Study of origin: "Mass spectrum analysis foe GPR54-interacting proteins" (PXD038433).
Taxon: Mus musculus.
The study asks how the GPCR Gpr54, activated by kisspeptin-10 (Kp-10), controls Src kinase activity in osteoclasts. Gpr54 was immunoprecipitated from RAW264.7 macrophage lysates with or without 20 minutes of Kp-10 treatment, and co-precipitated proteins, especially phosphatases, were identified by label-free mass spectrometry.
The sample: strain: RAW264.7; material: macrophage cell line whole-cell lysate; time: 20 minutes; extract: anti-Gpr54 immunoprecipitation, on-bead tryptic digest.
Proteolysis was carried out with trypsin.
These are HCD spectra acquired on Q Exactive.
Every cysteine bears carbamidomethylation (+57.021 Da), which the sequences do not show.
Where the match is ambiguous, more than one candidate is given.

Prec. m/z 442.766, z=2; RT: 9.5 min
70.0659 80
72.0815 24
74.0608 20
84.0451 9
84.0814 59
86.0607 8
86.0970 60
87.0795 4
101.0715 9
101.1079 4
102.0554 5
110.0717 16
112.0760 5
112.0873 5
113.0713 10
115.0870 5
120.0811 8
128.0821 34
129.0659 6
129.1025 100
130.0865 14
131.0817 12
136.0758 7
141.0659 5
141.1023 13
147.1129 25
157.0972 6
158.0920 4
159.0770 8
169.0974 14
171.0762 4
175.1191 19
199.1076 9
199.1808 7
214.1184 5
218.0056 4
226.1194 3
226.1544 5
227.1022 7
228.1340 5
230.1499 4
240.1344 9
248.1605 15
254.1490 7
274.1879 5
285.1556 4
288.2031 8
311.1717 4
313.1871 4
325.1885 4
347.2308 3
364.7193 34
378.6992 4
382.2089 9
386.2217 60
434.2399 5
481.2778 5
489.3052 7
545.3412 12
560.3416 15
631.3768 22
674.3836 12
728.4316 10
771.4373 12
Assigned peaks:
- y1 +K, 147.1129
- y2 +T, 248.1605
- y3 +V, 347.2308
- y5 +AA, 489.3052
- y6 +A, 560.3416
- y7 +A, 631.3768
- y8 +P, 728.4316
- y8(2+), 364.7193
- b2 +K(+27.99)P, 254.1490
- b3 +A, 325.1885
- y1-NH3, 130.0865
- y2-H2O, 230.1499
- a1, 129.1025
- a2, 226.1544
- internal PA-CO, 141.1023
- internal PA, 169.0974
- internal AAA, 214.1184
- internal PAA, 240.1344
- internal AAAA, 285.1556
- internal PAAA, 311.1717
- internal AAAV, 313.1871
- internal PAAAA, 382.2089
- internal PAAAAV, 481.2778
- imm(P), 70.0659
- imm(V), 72.0815
- imm(T), 74.0608
- imm(K-NH3), 84.0814
- imm(K), 101.1079
Shortlist:
1. K(+27.99)PAAAAVTK, 50%
2. (+27.99)-KPAAAAVTK, 40%
The site of the modification is ambiguous.
Observed mass: 883.517 Da